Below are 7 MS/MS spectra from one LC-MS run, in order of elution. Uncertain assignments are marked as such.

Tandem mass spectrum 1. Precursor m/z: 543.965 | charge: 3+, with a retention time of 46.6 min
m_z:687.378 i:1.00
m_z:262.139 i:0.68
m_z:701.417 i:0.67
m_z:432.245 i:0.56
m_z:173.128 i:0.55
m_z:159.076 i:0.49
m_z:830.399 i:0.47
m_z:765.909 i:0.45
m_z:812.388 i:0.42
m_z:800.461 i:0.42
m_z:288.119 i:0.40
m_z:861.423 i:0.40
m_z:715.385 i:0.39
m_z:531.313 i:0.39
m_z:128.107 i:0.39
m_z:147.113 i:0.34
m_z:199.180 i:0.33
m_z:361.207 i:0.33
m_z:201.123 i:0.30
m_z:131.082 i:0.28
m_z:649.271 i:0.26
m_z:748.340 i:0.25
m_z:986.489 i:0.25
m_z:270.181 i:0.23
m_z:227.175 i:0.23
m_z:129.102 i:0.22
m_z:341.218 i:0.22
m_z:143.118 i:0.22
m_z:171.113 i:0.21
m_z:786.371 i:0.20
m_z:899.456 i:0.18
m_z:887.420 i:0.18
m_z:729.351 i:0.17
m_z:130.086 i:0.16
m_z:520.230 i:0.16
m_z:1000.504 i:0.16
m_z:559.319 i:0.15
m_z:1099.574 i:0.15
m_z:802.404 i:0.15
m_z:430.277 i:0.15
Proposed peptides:
1. VTGDREATVGLVAVDK	more likely than not
Identified fragments: [(147.113, "y1"), (262.139, "y2"), (361.207, "y3"), (432.245, "y4"), (531.313, "y5"), (701.417, "y7"), (715.385, "y14(2+)"), (765.909, "y15(2+)"), (201.123, "b2"), (729.351, "b7"), (830.399, "b8"), (986.489, "b10"), (1099.574, "b11"), (129.102, "y1-18"), (130.086, "y1-17"), (812.388, "b8-18"), (173.128, "a2"), (802.404, "a8"), (131.082, "internal TG-28"), (143.118, "internal GL-28"), (159.076, "internal TG"), (171.113, "internal GL"), (270.181, "internal VGL"), (341.218, "internal GLVA")]

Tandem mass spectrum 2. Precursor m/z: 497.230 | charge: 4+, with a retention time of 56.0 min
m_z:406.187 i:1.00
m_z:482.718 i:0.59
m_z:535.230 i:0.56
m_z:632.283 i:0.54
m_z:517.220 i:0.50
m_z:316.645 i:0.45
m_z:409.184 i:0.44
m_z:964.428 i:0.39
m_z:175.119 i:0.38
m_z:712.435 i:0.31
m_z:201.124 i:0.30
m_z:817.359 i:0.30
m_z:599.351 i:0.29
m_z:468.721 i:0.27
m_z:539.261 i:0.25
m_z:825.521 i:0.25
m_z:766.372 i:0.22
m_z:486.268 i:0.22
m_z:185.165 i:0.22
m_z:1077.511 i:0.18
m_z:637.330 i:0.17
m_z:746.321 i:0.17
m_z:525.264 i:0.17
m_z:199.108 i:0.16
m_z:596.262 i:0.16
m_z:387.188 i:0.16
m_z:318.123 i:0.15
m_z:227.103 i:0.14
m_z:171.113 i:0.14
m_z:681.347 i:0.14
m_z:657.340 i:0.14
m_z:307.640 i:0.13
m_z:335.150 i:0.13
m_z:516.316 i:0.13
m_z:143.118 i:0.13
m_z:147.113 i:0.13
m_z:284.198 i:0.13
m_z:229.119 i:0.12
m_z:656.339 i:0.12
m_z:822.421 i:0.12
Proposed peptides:
1. N(deam)GVEHAHAFIYNPEAC(cam)R	highly likely
Modified residues: deamidation on N1 and carbamidomethylation on C16; Bond coverage: 9 of 16; From protein: Uricase (uox, A0A8C4IAE6); Residues the ladder does not order: N1-H7, Y11-N12
Identified fragments: [(175.119, "y1"), (335.150, "y2"), (406.187, "y3"), (535.230, "y4"), (632.283, "y5"), (316.645, "y5(2+)"), (746.321, "b7"), (817.359, "b8"), (409.184, "b8(2+)"), (964.428, "b9"), (482.718, "b9(2+)"), (1077.511, "b10"), (539.261, "b10(2+)"), (318.123, "y2-17"), (517.220, "y4-18"), (307.640, "y5-18(2+)"), (199.108, "internal PE-28"), (201.124, "internal VE-28"), (227.103, "internal PE"), (229.119, "internal VE")]

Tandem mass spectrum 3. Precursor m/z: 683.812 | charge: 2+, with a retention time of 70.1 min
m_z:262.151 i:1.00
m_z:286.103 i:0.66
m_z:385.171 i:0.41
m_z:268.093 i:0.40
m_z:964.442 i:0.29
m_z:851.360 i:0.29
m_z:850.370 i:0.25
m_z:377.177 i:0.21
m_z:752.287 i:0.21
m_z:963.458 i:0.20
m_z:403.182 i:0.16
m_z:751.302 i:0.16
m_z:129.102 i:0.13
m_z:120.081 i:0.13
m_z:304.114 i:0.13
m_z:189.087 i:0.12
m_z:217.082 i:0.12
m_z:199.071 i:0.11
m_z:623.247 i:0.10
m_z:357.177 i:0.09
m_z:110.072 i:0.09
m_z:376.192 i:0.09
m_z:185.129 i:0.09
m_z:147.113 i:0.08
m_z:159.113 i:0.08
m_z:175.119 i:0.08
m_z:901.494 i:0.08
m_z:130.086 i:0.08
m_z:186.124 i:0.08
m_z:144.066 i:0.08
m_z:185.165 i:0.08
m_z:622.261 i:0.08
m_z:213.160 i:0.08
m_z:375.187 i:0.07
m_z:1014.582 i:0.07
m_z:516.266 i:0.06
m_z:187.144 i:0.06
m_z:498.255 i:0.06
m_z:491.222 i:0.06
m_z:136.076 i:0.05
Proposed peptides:
1. DTSVIVEMDN(deam)SR	highly likely
Modified residues: deamidation on N10; Bond coverage: 9 of 11; Residues the ladder does not order: D1-T2, M8-D9
Identified fragments: [(175.119, "y1"), (262.151, "y2"), (377.177, "y3"), (623.247, "y5"), (752.287, "y6"), (851.360, "y7"), (964.442, "y8"), (217.082, "b2"), (304.114, "b3"), (403.182, "b4"), (516.266, "b5"), (199.071, "b2-18"), (286.103, "b3-18"), (385.171, "b4-18"), (498.255, "b5-18"), (189.087, "a2"), (375.187, "a4"), (185.165, "internal VI-28"), (213.160, "internal VI")]

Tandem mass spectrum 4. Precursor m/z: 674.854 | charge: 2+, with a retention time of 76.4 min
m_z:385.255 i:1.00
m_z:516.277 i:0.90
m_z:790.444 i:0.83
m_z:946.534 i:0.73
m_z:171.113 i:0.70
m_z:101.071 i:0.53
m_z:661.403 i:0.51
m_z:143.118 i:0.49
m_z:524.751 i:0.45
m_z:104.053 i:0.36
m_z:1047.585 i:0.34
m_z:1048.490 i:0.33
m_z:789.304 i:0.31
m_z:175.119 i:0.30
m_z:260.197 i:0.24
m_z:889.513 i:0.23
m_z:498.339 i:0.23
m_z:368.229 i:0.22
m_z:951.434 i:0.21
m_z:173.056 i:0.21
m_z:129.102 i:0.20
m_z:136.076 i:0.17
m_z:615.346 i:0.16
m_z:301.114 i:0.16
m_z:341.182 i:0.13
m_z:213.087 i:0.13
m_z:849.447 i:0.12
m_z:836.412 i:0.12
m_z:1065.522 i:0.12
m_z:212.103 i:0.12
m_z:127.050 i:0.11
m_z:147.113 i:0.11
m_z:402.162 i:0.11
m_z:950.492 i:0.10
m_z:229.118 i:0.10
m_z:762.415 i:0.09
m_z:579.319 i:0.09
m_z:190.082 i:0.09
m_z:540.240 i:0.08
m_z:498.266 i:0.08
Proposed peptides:
1. GDQTGVEYIPLR as its M+1 isotope	almost certain
Modified residues: none; Bond coverage: 9 of 11; From protein: Delta(24)-sterol reductase (dhcr24, A0A8C4E4I6); Residues the ladder does not order: G1-D2, P10-L11
Identified fragments: [(175.119, "y1"), (385.255, "y3"), (498.339, "y4"), (661.403, "y5"), (790.444, "y6"), (889.513, "y7"), (946.534, "y8"), (1047.585, "y9"), (173.056, "b2"), (301.114, "b3"), (402.162, "b4"), (368.229, "y3-17"), (579.319, "y10-18(2+)"), (540.240, "b6-18"), (229.118, "internal VE"), (101.071, "imm. Q"), (136.076, "imm. Y")]

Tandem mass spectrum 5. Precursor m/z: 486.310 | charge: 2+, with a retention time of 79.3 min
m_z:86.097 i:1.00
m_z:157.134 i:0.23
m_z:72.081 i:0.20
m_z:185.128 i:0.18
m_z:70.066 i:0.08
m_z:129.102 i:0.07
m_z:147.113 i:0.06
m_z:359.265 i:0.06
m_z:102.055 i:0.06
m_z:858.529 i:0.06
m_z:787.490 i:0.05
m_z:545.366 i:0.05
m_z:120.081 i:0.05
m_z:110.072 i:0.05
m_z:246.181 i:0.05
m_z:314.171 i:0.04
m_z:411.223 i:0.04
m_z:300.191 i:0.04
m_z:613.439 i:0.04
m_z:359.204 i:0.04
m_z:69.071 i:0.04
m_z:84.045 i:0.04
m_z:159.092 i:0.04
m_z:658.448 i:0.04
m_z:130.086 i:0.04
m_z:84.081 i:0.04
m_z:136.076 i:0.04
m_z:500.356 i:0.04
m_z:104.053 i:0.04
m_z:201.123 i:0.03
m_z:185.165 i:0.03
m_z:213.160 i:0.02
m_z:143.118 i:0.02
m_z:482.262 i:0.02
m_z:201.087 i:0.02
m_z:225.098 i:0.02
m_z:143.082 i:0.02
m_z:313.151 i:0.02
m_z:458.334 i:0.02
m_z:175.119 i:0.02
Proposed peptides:
1. IAELSVLVK	almost certain
Modified residues: none; Bond coverage: 8 of 8; From protein: Soluble scavenger receptor cysteine-rich domain-containing protein SSC5D (LOC127367859, A0A8C4EB76); Residues the ladder does not order: none
Identified fragments: [(147.113, "y1"), (246.181, "y2"), (359.265, "y3"), (458.334, "y4"), (545.366, "y5"), (658.448, "y6"), (787.490, "y7"), (858.529, "y8"), (185.128, "b2"), (314.171, "b3"), (129.102, "y1-18"), (130.086, "y1-17"), (157.134, "a2"), (185.165, "internal VL-28"), (201.087, "internal AE"), (201.123, "internal LS"), (213.160, "internal VL"), (300.191, "internal LSV"), (72.081, "imm. V"), (84.045, "imm. E-18"), (84.081, "imm. K-17"), (86.097, "imm. L/I"), (102.055, "imm. E")]

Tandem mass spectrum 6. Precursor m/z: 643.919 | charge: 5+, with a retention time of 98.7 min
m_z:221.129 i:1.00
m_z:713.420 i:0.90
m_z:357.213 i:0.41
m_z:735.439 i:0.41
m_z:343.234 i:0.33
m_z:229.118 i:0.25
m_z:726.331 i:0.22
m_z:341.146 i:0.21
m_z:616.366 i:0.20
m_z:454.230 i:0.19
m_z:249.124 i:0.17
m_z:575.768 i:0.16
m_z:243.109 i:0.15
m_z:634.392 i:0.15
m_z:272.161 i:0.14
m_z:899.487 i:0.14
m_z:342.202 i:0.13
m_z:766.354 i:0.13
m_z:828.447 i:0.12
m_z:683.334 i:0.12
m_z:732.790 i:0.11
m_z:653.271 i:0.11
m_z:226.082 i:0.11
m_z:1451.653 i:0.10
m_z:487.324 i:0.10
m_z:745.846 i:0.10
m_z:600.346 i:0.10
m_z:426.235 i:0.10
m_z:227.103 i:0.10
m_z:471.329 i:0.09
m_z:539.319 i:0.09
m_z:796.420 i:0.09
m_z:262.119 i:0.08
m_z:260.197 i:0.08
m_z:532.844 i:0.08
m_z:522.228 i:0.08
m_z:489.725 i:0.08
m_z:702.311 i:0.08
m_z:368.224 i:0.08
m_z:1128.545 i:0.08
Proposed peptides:
1. TAVIDHHNFDVSDPGEHTMIVADPENLLK as its M+1 isotope	highly likely
Modified residues: none; Bond coverage: 9 of 28; Residues the ladder does not order: T1-V3, I4-D10, V11-D13, P14-V21, N26-L27, L28-K29
Identified fragments: [(260.197, "y2"), (487.324, "y4"), (616.366, "y5"), (713.420, "y6"), (357.213, "y6(2+)"), (828.447, "y7"), (899.487, "y8"), (272.161, "b3"), (575.768, "b10(2+)"), (1451.653, "b13"), (726.331, "b13(2+)"), (341.146, "internal PEN"), (454.230, "internal PENL"), (522.228, "internal PGEHT"), (653.271, "internal PGEHTM")]

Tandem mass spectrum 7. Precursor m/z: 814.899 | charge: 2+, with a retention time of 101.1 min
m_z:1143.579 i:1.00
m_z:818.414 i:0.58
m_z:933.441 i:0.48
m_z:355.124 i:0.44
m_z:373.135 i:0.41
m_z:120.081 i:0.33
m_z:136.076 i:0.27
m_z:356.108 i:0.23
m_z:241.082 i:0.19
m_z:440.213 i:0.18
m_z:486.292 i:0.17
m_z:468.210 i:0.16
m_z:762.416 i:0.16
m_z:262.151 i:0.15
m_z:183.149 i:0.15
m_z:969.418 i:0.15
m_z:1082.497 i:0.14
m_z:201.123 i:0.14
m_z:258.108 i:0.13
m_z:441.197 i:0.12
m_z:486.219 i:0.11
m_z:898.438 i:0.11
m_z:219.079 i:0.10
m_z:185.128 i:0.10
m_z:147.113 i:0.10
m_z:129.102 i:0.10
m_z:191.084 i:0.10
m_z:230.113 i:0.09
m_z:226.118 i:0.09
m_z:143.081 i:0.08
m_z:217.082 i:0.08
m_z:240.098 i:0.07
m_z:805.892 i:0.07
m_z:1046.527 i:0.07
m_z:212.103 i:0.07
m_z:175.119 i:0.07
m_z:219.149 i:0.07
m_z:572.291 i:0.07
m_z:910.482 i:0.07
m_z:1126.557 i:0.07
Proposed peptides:
1. QEDIPIN(deam)GWAIESR	almost certain
Modified residues: deamidation on N7; Bond coverage: 8 of 13; From protein: Propionyl-CoA carboxylase alpha chain, mitochondrial (pcca, A0A8C4IAB3); Residues the ladder does not order: Q1-E2, G8-E12
Identified fragments: [(175.119, "y1"), (262.151, "y2"), (818.414, "y7"), (933.441, "y8"), (1046.527, "y9"), (1143.579, "y10"), (572.291, "y10(2+)"), (258.108, "b2"), (373.135, "b3"), (486.219, "b4"), (1126.557, "y10-17"), (240.098, "b2-18"), (241.082, "b2-17"), (355.124, "b3-18"), (356.108, "b3-17"), (468.210, "b4-18"), (230.113, "a2"), (805.892, "parent-18(2+)"), (185.128, "internal AI"), (217.082, "internal ES")]

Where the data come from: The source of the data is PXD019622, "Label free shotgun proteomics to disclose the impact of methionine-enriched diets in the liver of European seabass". The biological material was derived from Dicentrarchus labrax. Conditions of this sample: material: liver; time: 85 days of feeding. The enzyme used for digestion was trypsin. MS used: Q Exactive.